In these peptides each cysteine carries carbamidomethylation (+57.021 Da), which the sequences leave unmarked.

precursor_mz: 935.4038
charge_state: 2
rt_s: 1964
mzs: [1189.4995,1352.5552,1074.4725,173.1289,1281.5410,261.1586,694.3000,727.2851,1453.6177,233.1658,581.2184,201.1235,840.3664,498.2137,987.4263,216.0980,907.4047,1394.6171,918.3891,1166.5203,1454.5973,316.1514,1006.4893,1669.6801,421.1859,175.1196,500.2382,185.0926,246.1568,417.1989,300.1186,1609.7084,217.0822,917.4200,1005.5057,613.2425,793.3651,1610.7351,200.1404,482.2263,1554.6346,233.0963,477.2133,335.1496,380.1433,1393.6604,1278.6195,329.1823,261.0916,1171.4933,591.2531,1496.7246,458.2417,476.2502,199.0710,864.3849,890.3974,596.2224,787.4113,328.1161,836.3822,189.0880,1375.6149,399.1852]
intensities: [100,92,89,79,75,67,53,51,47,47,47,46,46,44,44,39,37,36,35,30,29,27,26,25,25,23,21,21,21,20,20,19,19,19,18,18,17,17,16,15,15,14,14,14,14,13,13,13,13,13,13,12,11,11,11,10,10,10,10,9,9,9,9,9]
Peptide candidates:
1. SLDTTYDSFLNDYCR, probability 0.99
Modifications: only the fixed ones
Calculated mass: 1868.7887 Da
Error: +2.3 ppm
Explained intensity: 48%
Backbone bonds with an ion: 13 of 14
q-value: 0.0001
Precursor neutral mass: 1868.793 Da
Residues whose order the peaks leave open: S1-L2
Identified fragments: 173.1289: a2; 175.1196: y1; 189.0880: int(DT-28); 199.0710: int(DT-18); 201.1235: b2; 217.0822: int(DT); 316.1514: b3; 335.1496: y2; 380.1433: int(TYD); 399.1852: b4-18; 417.1989: b4; 498.2137: y3; 500.2382: b5-18; 596.2224: y4-17; 613.2425: y4; 727.2851: y5; 840.3664: y6; 987.4263: y7; 1074.4725: y8; 1171.4933: y9-18; 1189.4995: y9; 1352.5552: y10; 1453.6177: y11; 1669.6801: y13
Apparently also in the isolation window: FLSQIDCVNVLCCNK (2+, m/z 935.44): 261.1586: b2; 421.1859: y3; 476.2502: b4; 581.2184: y4; 694.3000: y5; 1006.4893: y8; 1166.5203: y9; 1281.5410: y10; 1394.6171: y11; 1609.7084: y13

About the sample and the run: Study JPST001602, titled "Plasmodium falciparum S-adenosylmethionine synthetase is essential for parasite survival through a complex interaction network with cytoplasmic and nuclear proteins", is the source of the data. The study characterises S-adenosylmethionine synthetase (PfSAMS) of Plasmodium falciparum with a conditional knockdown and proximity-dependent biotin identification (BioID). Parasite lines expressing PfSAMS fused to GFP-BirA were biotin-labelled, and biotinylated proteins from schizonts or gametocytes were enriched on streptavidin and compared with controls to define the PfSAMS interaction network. Sample details: organism: Plasmodium falciparum; strain: NF54; extract: streptavidin pull-down of biotinylated proteins; method: nanoLC-MS/MS Orbitrap Exploris 480 DDA positive mode. Proteins were cut into peptides with trypsin. Fragmentation was carried out by HCD.